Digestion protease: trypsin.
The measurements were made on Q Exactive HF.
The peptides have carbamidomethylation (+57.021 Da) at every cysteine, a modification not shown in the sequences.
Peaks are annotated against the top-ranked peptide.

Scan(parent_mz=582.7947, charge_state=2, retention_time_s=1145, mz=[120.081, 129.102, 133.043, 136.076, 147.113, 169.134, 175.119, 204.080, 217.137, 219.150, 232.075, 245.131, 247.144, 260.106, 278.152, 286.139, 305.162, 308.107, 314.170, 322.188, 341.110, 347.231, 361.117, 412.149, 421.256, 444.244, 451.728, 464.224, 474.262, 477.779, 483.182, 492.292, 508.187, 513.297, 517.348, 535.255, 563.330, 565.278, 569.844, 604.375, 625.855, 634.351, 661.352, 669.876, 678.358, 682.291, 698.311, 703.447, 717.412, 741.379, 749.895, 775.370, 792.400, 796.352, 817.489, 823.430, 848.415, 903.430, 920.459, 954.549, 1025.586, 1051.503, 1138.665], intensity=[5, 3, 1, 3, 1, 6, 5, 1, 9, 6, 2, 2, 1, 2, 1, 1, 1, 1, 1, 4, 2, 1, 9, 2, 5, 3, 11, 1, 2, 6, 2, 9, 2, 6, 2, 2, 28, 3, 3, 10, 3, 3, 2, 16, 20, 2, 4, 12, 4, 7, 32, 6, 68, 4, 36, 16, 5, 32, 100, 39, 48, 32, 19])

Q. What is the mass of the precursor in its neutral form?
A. 1163.575 Da, found by subtracting 1.00728 from the m/z and multiplying the difference by 2.

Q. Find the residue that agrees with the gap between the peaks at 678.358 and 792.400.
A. Subtraction gives 114.042, which matches the residue mass of asparagine (N) (114.043).

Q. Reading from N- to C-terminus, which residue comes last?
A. R, that is, arginine.

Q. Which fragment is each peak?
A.
- y1, 175.12
- y2, 322.19
- y3, 421.26
- y4, 492.29
- y5, 563.33
- y6, 678.36
- y7, 792.40
- y8, 920.46
- y9, 1051.50
- b2, 245.13
- y2-NH3, 305.16
- y7-NH3, 775.37
- y8-NH3, 903.43
- y8-H2O++, 451.73
- a2, 217.14
- int(VF-CO), 219.15
- int(VF), 247.14
- int(MQ), 260.11
- imm. F, 120.08

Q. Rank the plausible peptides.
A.
#1 IMQNDAAVFR: 99%

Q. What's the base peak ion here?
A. For m/z 920.459, the assignment is y8: the last 8 residues (QNDAAVFR), charge 1+.

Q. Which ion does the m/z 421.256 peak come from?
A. The ion at m/z 421.256 is y3, corresponding to the last 3 residues (VFR), charge 1+.